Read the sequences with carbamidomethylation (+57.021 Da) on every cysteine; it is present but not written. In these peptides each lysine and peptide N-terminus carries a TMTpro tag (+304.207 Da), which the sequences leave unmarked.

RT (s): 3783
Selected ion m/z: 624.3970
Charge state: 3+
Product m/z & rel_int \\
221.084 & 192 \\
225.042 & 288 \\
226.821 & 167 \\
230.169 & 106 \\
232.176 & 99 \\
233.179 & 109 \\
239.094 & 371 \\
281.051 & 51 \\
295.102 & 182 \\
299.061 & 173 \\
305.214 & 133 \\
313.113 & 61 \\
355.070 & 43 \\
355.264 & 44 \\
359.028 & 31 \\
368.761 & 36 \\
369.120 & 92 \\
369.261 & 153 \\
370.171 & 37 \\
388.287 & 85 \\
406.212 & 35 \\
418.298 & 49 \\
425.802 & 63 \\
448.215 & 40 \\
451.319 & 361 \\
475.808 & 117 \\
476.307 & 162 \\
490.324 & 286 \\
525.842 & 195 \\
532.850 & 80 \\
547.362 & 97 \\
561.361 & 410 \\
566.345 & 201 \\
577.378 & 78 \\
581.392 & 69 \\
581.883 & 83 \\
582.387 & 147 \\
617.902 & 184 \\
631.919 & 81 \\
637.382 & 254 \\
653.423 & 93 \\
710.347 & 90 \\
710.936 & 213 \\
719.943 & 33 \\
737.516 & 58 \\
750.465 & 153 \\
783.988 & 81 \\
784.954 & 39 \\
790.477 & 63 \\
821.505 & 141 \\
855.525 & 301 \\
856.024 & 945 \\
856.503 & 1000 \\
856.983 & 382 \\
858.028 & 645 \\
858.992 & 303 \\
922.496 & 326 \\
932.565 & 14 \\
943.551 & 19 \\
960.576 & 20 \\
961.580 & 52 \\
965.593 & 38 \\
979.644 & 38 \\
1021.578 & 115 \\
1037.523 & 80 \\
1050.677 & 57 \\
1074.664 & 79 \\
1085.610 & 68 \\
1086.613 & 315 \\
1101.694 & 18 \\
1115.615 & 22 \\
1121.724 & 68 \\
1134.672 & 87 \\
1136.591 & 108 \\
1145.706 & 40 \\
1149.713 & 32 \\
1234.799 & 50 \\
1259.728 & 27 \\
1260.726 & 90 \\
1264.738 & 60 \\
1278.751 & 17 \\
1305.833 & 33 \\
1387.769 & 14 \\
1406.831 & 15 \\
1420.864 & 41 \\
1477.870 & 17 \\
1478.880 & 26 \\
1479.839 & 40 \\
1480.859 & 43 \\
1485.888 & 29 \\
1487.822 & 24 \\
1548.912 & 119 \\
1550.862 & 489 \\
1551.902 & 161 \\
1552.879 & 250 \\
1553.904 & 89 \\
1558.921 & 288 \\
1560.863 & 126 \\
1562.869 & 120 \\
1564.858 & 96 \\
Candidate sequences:
1. KIEAALADK - 99%
Formula: C66[13C]21H150N14[15N]6O23
Calculated mass: 1870.1709 Da
Precursor error: -0.9 ppm
Matched intensity: 24%
Neutral mass: 1870.169 Da
Order not fixed by the main ion series: none
What each peak is: [(305.214, "cleaved tag"), (369.261, "b1++"), (425.802, "b2++"), (451.319, "y1"), (490.324, "b3++"), (525.842, "b4++"), (561.361, "b5++"), (566.345, "y2"), (617.902, "b6++"), (637.382, "y3"), (653.423, "b7++"), (710.936, "b8++"), (737.516, "b1"), (750.465, "y4"), (821.505, "y5"), (979.644, "b3"), (1021.578, "y7"), (1050.677, "b4"), (1121.724, "b5"), (1134.672, "y8"), (1234.799, "b6"), (1305.833, "b7"), (1420.864, "b8")]
Probable co-eluting peptide: KVDLVVYTGDR [z=3] - y4 448.215, y6 710.347, y8 922.496, y9 1037.523, y10 1136.591

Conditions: The protease used was trypsin. The mass spectrometer was Orbitrap Fusion Lumos.